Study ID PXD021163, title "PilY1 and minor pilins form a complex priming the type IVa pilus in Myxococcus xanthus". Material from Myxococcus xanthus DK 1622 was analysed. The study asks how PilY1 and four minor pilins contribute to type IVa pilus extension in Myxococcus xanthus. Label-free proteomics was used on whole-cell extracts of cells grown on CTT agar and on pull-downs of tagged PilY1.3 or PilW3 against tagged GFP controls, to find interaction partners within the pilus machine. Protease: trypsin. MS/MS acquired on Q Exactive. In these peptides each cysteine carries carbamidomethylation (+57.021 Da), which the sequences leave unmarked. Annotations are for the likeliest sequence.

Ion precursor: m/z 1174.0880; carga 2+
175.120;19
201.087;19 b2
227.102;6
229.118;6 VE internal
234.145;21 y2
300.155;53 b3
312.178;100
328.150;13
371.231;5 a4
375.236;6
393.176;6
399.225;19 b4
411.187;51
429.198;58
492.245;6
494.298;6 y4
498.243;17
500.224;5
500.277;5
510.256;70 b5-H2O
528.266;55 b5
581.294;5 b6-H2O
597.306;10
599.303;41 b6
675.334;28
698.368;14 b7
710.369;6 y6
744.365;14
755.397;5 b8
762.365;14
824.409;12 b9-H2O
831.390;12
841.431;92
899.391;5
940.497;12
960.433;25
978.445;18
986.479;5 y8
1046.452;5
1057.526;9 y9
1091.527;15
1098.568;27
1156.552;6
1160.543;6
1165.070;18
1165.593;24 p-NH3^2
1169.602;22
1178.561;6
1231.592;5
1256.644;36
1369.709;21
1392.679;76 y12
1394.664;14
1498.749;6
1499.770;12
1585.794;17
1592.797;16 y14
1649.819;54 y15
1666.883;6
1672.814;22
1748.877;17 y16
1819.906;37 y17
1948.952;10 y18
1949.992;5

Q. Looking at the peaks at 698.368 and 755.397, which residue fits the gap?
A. The distance between the peaks is 57.029, which fits the residue mass of glycine (G), 57.021.

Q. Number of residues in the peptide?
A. 22 amino acid residues.

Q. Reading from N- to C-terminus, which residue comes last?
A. K, lysine.

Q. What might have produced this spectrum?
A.
1. EAVVEAVGSLPTHAEFSEFLSK [90%]

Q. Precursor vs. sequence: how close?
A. The m/z should be 1174.0944 in theory, so the error is -5.5 ppm.

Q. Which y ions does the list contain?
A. y2, y4, y6, y8, y9, y12, y14, y15, y16, y17 and y18.

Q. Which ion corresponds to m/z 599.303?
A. m/z 599.303, ion b6, the first 6 residues (EAVVEA), charge 1+.